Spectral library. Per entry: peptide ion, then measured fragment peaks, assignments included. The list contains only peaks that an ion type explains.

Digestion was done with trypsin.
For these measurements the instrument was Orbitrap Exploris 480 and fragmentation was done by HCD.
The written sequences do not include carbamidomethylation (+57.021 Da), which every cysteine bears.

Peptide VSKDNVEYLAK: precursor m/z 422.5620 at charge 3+
129.102,100 = y1-18
130.086,19 = y1-17
136.075,20 = Imm-Y
147.112,34 = y1
159.112,5 = a2
198.123,5 = internal SK-18
200.139,8 = y2-18
216.134,16 = internal SK
218.150,44 = y2
230.077,5 = internal DN
249.159,8 = internal YL-28
265.118,7 = internal EY-28
277.155,8 = internal YL
293.113,9 = internal EY
313.150,7 = internal SKD-18
329.145,5 = internal DNV
331.160,6 = internal SKD
331.233,18 = y3
445.203,5 = internal SKDN
458.186,5 = internal DNVE
494.296,29 = y4
516.277,11 = a5
527.244,7 = b5-17
540.291,7 = y9^2
544.272,20 = b5
583.805,25 = y10^2
605.328,9 = y5-18
623.339,26 = y5
643.341,5 = b6
722.408,6 = y6
836.458,8 = y7
933.470,4 = y8-18
951.476,31 = y8
Conf.: near certain